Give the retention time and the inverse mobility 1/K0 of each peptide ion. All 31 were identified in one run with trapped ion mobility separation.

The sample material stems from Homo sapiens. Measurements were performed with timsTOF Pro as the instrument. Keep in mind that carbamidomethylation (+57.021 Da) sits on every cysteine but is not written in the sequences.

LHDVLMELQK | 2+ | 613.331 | 48.0 min | 0.944
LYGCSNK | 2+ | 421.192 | 4.5 min | 0.793
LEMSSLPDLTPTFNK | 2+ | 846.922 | 77.1 min | 1.072
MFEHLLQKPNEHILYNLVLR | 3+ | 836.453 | 76.2 min | 1.054
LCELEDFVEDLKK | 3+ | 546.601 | 72.9 min | 0.827
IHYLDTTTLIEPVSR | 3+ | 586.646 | 62.6 min | 0.830
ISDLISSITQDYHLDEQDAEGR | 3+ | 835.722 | 77.8 min | 0.969
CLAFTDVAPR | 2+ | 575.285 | 52.0 min | 0.912
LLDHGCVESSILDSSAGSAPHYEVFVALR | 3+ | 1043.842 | 78.2 min | 1.112
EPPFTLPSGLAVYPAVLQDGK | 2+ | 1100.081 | 96.7 min | 1.235
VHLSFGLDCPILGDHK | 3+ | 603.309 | 65.0 min | 0.880
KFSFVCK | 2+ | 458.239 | 28.2 min | 0.809
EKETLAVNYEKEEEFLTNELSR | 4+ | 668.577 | 73.1 min | 0.935
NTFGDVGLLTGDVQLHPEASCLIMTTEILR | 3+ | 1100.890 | 101.4 min | 1.138
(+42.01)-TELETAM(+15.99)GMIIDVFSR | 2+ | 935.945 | 109.2 min | 1.157
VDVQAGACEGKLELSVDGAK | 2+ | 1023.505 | 51.2 min | 1.223
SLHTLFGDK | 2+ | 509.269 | 36.4 min | 0.863
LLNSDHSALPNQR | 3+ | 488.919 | 29.5 min | 0.792
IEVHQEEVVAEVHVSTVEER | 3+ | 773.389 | 49.6 min | 1.028
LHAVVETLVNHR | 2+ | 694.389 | 35.7 min | 1.005
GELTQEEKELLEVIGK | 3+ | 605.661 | 79.3 min | 0.863
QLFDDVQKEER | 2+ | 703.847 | 37.8 min | 1.032
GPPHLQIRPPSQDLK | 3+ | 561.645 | 40.9 min | 0.850
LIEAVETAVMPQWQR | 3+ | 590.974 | 74.6 min | 0.903
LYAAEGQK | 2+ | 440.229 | 14.7 min | 0.797
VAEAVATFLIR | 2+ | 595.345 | 69.2 min | 0.921
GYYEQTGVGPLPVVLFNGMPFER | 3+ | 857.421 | 104.1 min | 0.963
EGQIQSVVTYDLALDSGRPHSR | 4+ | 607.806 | 58.2 min | 0.880
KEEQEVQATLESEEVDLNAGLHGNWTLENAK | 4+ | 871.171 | 77.8 min | 1.084
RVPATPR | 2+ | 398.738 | 2.8 min | 0.792
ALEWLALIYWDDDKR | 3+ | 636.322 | 98.6 min | 0.917